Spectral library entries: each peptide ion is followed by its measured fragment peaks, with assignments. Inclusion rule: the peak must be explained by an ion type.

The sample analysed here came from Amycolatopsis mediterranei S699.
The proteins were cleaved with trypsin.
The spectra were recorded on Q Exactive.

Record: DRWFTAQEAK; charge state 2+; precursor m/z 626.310
(101.071 : 21) [immonium Q]
(101.107 : 4) [immonium K]
(102.055 : 27) [immonium E]
(129.102 : 81) [y1-18]
(130.086 : 43) [y1-17]
(147.113 : 77) [y1]
(159.091 : 11) [immonium W]
(200.103 : 9) [internal-AQ]
(200.139 : 20) [y2-18]
(218.150 : 100) [y2]
(255.109 : 26) [b2-17]
(258.108 : 10) [internal-QE]
(272.134 : 16) [b2]
(329.143 : 7) [internal-AQE]
(329.181 : 27) [y3-18]
(347.192 : 15) [y3]
(380.179 : 10) [b6-18^2]
(389.187 : 4) [b6^2]
(397.699 : 9) [y7^2]
(453.216 : 9) [b7^2]
(457.236 : 3) [y4-18]
(458.219 : 11) [b3]
(475.247 : 5) [y4]
(517.739 : 8) [b8^2]
(546.284 : 5) [y5]
(560.284 : 5) [y9-17^2]
(568.795 : 49) [y9^2]
(605.277 : 17) [b4]
(617.304 : 8) [p-18^2]
(617.799 : 19) [p-17^2]
(647.333 : 12) [y6]
(688.316 : 7) [b5-18]
(706.333 : 28) [b5]
(749.367 : 10) [a6]
(777.369 : 49) [b6]
(794.401 : 15) [y7]
(905.423 : 53) [b7]
(980.477 : 8) [y8]
(981.474 : 8) [y8 M+1]
(1006.470 : 35) [a8]
(1017.447 : 8) [b8-17]
(1034.469 : 90) [b8]
(1105.501 : 36) [b9]
Posterior probability: 99%

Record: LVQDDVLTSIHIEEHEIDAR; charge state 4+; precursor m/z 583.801
(175.119 : 5) [y1]
(185.165 : 100) [a2]
(213.159 : 26) [b2]
(228.135 : 6) [internal-VQ]
(231.060 : 4) [internal-DD]
(244.093 : 7) [internal-QD]
(246.156 : 80) [y2]
(330.127 : 13) [internal-DDV]
(359.120 : 6) [internal-QDD]
(361.185 : 5) [y3]
(474.267 : 6) [y4]
(603.310 : 8) [y5]
(624.800 : 35) [y10^2]
(681.351 : 5) [y11^2]
(724.857 : 15) [y12^2]
(740.367 : 6) [y6]
(775.379 : 52) [y13^2]
(831.925 : 40) [y14^2]
(998.458 : 34) [y8]
(1111.529 : 19) [y9]
(1248.584 : 15) [y10]
Posterior probability: 99%

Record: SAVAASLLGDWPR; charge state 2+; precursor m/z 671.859
(131.081 : 20) [a2]
(159.076 : 22) [b2]
(258.145 : 59) [b3]
(458.249 : 100) [y3]
(630.296 : 71) [y5]
(743.380 : 62) [y6]
(856.465 : 20) [y7]
(943.492 : 65) [y8]
(1014.532 : 66) [y9]
(1085.559 : 69) [y10]
Posterior probability: 99%